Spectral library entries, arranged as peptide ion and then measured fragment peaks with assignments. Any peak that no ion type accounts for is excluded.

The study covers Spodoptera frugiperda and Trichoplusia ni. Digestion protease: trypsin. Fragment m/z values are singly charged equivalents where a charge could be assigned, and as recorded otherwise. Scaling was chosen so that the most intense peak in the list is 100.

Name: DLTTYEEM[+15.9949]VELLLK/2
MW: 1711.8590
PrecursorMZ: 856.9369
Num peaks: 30
129.102 22 y1-H2O
130.086 23 y1-NH3
136.076 37 imm. Y
147.113 37 y1
201.123 100 a2
229.118 55 b2
260.196 21 y2
312.154 28 b3-H2O
330.168 12 b3
342.202 6 internal VEL
356.216 6 internal ELL
358.140 5 internal EM[+15.9949]V-H2O
373.279 15 y3
376.151 6 internal EM[+15.9949]V
388.116 7 internal EEM[+15.9949]-H2O
406.127 4 internal EEM[+15.9949]
413.202 22 b4-H2O
486.366 16 y4
505.192 4 internal EEM[+15.9949]V
615.406 12 y5
714.476 9 y6
797.511 5 y7-CH4SO
861.504 7 y7
926.556 12 y8-CH4SO
990.548 16 y8
1055.597 12 y9-CH4SO
1119.598 20 y9
1218.654 18 y10-CH4SO
1282.656 12 y10
1319.704 6 y11-CH4SO
P(correct): 0.99